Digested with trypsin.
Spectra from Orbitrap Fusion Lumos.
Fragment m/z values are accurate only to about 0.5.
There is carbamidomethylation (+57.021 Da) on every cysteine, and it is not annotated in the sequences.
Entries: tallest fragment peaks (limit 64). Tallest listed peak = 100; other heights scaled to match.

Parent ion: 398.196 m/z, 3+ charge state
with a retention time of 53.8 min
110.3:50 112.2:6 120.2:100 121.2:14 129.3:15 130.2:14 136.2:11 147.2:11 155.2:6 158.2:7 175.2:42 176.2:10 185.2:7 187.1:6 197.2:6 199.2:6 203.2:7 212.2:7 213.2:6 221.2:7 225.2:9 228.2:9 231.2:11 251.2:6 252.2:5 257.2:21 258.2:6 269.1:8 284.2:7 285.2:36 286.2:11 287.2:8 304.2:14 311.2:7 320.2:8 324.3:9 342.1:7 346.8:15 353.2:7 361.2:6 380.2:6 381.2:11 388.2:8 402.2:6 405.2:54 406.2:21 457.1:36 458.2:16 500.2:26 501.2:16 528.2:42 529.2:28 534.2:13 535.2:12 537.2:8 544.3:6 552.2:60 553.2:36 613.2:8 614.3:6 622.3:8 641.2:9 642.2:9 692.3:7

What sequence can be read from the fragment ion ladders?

The precursor at m/z 398.196 with charge 3+ has a neutral mass of 1191.566 Da.

The y-ion series, read from the C-terminus, with a start of 19.018 (water plus a proton):
y1 175.2: +156.2 = R
y2 304.2: +129.0 = E
y3 405.2: +101.0 = T
y4 552.2: +147.0 = F
Gap between the last y ion and the whole peptide (MH+): 640.4 = a stretch that the mass alone does not identify

b ladder from the N-terminus, baseline proton = 1.007:
b2 285.2: +284.2 = possibly F + H, or H + M(+15.99), or K/Q + R
b3 342.1: +56.9 = G
b4 457.1: +115.0 = D
b6 641.2: +184.1 = possibly A + L/I, or P + S

So far the sequence reads <284.2>GD<184.1>FTER, with masses in place of the unread parts.

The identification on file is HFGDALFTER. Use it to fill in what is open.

284.2 Da is HF, whose residues add up to 284.127.
184.1 Da is AL, whose residues add up to 184.121.
Whole peptide: calculated 1191.567 Da, measured 1191.566.

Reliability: high, 99%
Peak identities:
120.2	imm. F
552.2	y4
405.2	y3
110.3	imm. H
175.2	y1
528.2	y9^2 or b5
285.2	b2
457.1	b4
406.2	y3 13C
257.2	a2
304.2	y2
534.2	y4-H2O
641.2	b6
388.2	y3-NH3
342.1	b3